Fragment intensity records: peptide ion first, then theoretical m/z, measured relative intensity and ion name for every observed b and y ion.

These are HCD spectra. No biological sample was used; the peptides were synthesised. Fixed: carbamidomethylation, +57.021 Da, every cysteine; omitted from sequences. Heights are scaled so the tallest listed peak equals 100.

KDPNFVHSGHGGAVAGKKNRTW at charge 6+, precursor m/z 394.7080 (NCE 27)
[205.10,12] = y1
[244.13,12] = b2
[306.14,3] = y2
[320.85,8] = y8+++
[341.18,8] = b3
[352.70,8] = y5++
[353.87,2] = y9+++
[373.85,3] = b10+++
[377.55,3] = y10+++
[392.86,3] = b11+++
[411.86,27] = b12+++
[415.57,5] = y12+++
[435.54,20] = b13+++
[445.25,59] = y7++
[455.22,21] = b4
[461.25,8] = y13+++
[462.25,5] = y3
[480.26,8] = y14+++
[480.77,100] = y8++
[491.74,3] = b9++
[509.27,29] = y15+++
[530.31,20] = y9++
[554.96,23] = y16+++
[565.83,8] = y10++
[576.29,23] = y4
[587.98,6] = y17+++
[594.34,9] = y11++
[602.29,20] = b5
[617.29,8] = b12++
[622.85,21] = y12++
[652.81,8] = b13++
[704.38,21] = y5
[763.40,3] = y15++
[960.54,3] = y8

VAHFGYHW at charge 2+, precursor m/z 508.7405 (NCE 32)
[171.11,11] = b2
[205.10,30] = y1
[308.17,43] = b3
[342.16,50] = y2
[406.70,8] = b7++
[423.69,100] = y6++
[455.24,7] = b4
[459.21,38] = y7++
[505.22,47] = y3
[512.26,9] = b5
[562.24,31] = y4
[675.32,29] = b6
[709.31,67] = y5
[812.38,10] = b7
[846.37,24] = y6
[917.41,8] = y7

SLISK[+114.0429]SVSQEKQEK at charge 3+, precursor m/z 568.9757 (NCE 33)
[147.11,19] = y1
[201.12,59] = b2
[276.16,7] = y2
[404.21,8] = y3
[438.72,7] = y7++
[531.77,10] = y9++
[532.31,16] = y4
[652.84,24] = y10++
[661.35,8] = y5
[696.36,100] = y11++
[715.39,14] = b12++
[752.90,70] = y12++
[789.41,8] = y6
[876.44,42] = y7
[975.51,15] = y8
[1062.54,37] = y9

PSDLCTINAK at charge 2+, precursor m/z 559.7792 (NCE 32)
[147.11,27] = y1
[185.09,36] = b2
[218.15,21] = y2
[300.12,72] = b3
[332.19,44] = y3
[353.68,1] = y6++
[410.22,3] = y7++
[413.20,17] = b4
[445.28,17] = y4
[546.32,33] = y5
[573.23,7] = b5
[674.28,9] = b6
[706.36,56] = y6
[787.37,4] = b7
[819.44,30] = y7
[901.41,3] = b8
[934.47,52] = y8
[972.45,3] = b9
[1021.50,100] = y9

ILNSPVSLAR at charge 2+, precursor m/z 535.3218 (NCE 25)
[175.12,2] = y1
[227.18,70] = b2
[246.16,3] = y2
[321.70,10] = y6++
[341.22,19] = b3
[359.24,2] = y3
[365.22,3] = y7++
[422.24,6] = y8++
[428.25,17] = b4
[446.27,6] = y4
[478.78,9] = y9++
[545.34,3] = y5
[642.39,61] = y6
[729.43,30] = y7
[843.47,100] = y8
[956.55,10] = y9

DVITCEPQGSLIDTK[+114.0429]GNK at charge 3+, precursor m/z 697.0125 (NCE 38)
[147.11,18] = y1
[215.10,100] = b2
[261.16,18] = y2
[318.18,49] = y3
[328.19,17] = b3
[429.23,14] = b4
[560.32,32] = y4
[661.36,69] = y5
[686.36,33] = y12++
[776.39,97] = y6
[889.47,63] = y7
[1002.56,29] = y8
[1089.59,22] = y9
[1146.61,56] = y10
[1274.67,7] = y11
[1371.72,42] = y12

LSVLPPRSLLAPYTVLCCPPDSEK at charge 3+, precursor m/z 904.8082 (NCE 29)
[147.11,5] = y1
[201.12,11] = b2
[276.16,2] = y2
[300.19,22] = b3
[363.19,12] = y3
[413.28,12] = b4
[416.68,2] = y7++
[478.21,2] = y4
[496.69,5] = y8++
[538.84,2] = b10++
[553.24,6] = y9++
[575.27,11] = y5
[622.89,3] = b12++
[672.32,100] = y6
[704.42,3] = b13++
[754.95,8] = b14++
[783.35,10] = y13++
[804.48,3] = b15++
[818.87,3] = y14++
[832.35,41] = y7
[963.60,4] = b9
[992.38,59] = y8
[1076.68,16] = b10
[1102.05,2] = y19++
[1105.47,49] = y9
[1147.72,88] = b11
[1150.57,29] = y20++
[1204.53,14] = y10
[1207.12,7] = y21++
[1256.65,2] = y22++
[1300.17,2] = y23++
[1305.58,11] = y11
[1407.84,6] = b13
[1508.88,4] = b14
[1565.70,7] = y13
[1607.95,5] = b15
[1721.04,2] = b16